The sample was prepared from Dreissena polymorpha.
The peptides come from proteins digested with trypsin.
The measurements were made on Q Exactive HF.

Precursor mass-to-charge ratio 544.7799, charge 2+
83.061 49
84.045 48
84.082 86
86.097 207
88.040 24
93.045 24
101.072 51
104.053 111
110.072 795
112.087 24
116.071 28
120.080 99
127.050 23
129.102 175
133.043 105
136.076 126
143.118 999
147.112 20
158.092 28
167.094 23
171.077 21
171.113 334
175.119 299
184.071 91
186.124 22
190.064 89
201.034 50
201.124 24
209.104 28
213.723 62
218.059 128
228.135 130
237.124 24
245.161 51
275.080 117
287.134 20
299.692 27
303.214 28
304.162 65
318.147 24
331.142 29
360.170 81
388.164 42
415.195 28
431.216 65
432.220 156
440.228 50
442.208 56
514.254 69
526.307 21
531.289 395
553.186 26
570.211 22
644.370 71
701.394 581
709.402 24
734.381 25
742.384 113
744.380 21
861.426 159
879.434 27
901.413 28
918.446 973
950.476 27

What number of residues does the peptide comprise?
The peptide has 10 residues.

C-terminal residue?
R = arginine.

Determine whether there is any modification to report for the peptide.
Yes. To be listed: carbamidomethylation on C4.

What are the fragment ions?
175.119 -> y1; 304.162 -> y2; 432.220 -> y3; 531.289 -> y4; 644.370 -> y5; 701.394 -> y6; 861.426 -> y7; 431.216 -> y7^2; 918.446 -> y8; 171.113 -> b2; 228.135 -> b3; 388.164 -> b4; 158.092 -> y1-NH3; 287.134 -> y2-NH3; 415.195 -> y3-NH3; 901.413 -> y8-NH3; 143.118 -> a2; 360.170 -> a4; 190.064 -> GC(cam)-CO internal; 218.059 -> GC(cam) internal; 275.080 -> GC(cam)G internal; 331.142 -> C(cam)GI internal; 84.045 -> Imm-E-H2O; 86.097 -> Imm-L/I; 101.072 -> Imm-Q; 112.087 -> Imm-R-NH3; 133.043 -> Imm-C(cam)

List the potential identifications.
AVGC(cam)GIVQER 99%

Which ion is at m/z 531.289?
For m/z 531.289, the assignment is y4: the last 4 residues (VQER), charge 1+.

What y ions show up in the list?
y1, y2, y3, y4, y5, y6, y7 and y8.

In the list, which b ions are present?
b2, b3 and b4.

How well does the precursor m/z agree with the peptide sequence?
Error +0.8 ppm vs. calculated m/z 544.7795.